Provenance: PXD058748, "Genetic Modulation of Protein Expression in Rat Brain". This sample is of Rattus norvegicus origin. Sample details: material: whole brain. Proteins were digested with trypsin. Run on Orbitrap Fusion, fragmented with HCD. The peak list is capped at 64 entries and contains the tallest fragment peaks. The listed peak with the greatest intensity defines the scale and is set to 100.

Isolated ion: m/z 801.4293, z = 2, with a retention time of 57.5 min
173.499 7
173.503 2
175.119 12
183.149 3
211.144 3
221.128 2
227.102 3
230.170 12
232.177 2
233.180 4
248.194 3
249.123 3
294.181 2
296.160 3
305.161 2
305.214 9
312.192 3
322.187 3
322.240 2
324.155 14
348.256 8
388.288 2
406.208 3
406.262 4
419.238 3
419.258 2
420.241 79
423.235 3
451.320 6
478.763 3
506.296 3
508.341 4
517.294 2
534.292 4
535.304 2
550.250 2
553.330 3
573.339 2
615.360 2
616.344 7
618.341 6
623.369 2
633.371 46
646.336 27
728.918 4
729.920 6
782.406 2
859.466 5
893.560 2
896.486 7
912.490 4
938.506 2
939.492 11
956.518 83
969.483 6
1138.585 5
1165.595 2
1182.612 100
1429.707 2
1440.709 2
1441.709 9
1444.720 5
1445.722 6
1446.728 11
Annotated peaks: 175.119 = y1 | 183.149 = internal-PL-CO | 211.144 = internal-PL | 221.128 = internal-TF-CO | 227.102 = internal-PE | 249.123 = internal-TF | 294.181 = internal-PLT-H2O | 305.161 = y2-NH3 | 305.214 = tag ion | 312.192 = internal-PLT | 322.187 = y2 | 324.155 = internal-PEP | 406.208 = y3-NH3 | 420.241 = b1 | 423.235 = y3 | 478.763 = y8++ | 517.294 = b2 | 534.292 = internal-PPEPL | 550.250 = internal-PEPPE | 615.360 = y5-H2O | 616.344 = y5-NH3 | 618.341 = a3 | 633.371 = y5 | 646.336 = b3 | 859.466 = y7 | 938.506 = y8-H2O | 939.492 = y8-NH3 | 956.518 = y8 | 969.483 = b6 | 1165.595 = y10-NH3 | 1182.612 = y10
Best candidate: [TMTpro]-DPEPPEPLTFR (very high)
Modified residues: a TMTpro tag on the N-terminus
Monoisotopic mass: 1600.8422 Da
Bonds covered: 8 of 10
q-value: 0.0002
Protein match: Protein bassoon (Bsn, O88778)
Position in protein: 1939-1949
Neutral mass: 1600.844 Da